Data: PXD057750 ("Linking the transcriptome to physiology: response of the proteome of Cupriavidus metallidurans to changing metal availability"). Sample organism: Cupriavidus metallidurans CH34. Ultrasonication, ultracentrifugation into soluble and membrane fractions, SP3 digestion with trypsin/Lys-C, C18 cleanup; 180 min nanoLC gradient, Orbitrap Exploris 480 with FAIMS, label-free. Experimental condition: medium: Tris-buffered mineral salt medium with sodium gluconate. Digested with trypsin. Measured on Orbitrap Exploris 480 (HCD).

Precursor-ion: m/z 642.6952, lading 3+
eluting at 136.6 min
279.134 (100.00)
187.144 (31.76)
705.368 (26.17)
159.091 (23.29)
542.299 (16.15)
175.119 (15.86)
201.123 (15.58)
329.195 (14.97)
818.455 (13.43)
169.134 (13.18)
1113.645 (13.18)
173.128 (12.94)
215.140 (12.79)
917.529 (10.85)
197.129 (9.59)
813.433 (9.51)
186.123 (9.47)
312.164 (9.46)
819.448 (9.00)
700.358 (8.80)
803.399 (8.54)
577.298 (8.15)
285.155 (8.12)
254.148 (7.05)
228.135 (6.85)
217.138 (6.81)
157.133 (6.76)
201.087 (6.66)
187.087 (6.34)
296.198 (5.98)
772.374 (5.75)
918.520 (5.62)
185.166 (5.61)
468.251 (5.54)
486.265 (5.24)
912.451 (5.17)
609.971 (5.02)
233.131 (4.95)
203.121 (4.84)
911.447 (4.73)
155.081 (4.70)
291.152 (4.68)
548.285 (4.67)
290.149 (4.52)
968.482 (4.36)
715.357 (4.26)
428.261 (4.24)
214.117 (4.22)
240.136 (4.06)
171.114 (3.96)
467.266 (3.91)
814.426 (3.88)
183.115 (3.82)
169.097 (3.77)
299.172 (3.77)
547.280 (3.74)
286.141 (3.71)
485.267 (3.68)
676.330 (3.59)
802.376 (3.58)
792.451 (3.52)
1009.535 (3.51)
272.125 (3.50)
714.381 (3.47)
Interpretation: TIAEAVDLPVVLYNVPGR - confident
PTMs: none; Error: +0.8 ppm; Matched intensity: 38%; Backbone bonds with an ion: 11 of 17; Protein: 4-hydroxy-tetrahydrodipicolinate synthase (dapA, Q1LPH2); Protein positions: 123-140; Organism: Cupriavidus metallidurans; Neutral mass: 1925.064 Da
Peak labels:
279.134 (100.00) "unassigned"
187.144 (31.76) "a2"
705.368 (26.17) "y6"
159.091 (23.29) "unassigned"
542.299 (16.15) "y5"
175.119 (15.86) "y1"
201.123 (15.58) "unassigned"
329.195 (14.97) "y3"
818.455 (13.43) "y7"
169.134 (13.18) "unassigned"
1113.645 (13.18) "y10"
173.128 (12.94) "unassigned"
215.140 (12.79) "b2"
917.529 (10.85) "y8"
197.129 (9.59) "b2-H2O"
813.433 (9.51) "b8"
186.123 (9.47) "unassigned"
312.164 (9.46) "y3-NH3"
819.448 (9.00) "unassigned"
700.358 (8.80) "b7"
803.399 (8.54) "unassigned"
577.298 (8.15) "unassigned"
285.155 (8.12) "unassigned"
254.148 (7.05) "int VPG"
228.135 (6.85) "unassigned"
217.138 (6.81) "unassigned"
157.133 (6.76) "unassigned"
201.087 (6.66) "unassigned"
187.087 (6.34) "unassigned"
296.198 (5.98) "int PVV"
772.374 (5.75) "unassigned"
918.520 (5.62) "unassigned"
185.166 (5.61) "unassigned"
468.251 (5.54) "b5-H2O"
486.265 (5.24) "b5"
912.451 (5.17) "unassigned"
609.971 (5.02) "unassigned"
233.131 (4.95) "unassigned"
203.121 (4.84) "unassigned"
911.447 (4.73) "unassigned"
155.081 (4.70) "unassigned"
291.152 (4.68) "unassigned"
548.285 (4.67) "unassigned"
290.149 (4.52) "unassigned"
968.482 (4.36) "unassigned"
715.357 (4.26) "unassigned"
428.261 (4.24) "y4"
214.117 (4.22) "unassigned"
240.136 (4.06) "unassigned"
171.114 (3.96) "unassigned"
467.266 (3.91) "unassigned"
814.426 (3.88) "unassigned"
183.115 (3.82) "unassigned"
169.097 (3.77) "unassigned"
299.172 (3.77) "unassigned"
547.280 (3.74) "unassigned"
286.141 (3.71) "int AVD"
485.267 (3.68) "unassigned"
676.330 (3.59) "unassigned"
802.376 (3.58) "unassigned"
792.451 (3.52) "unassigned"
1009.535 (3.51) "unassigned"
272.125 (3.50) "int AEA"
714.381 (3.47) "unassigned"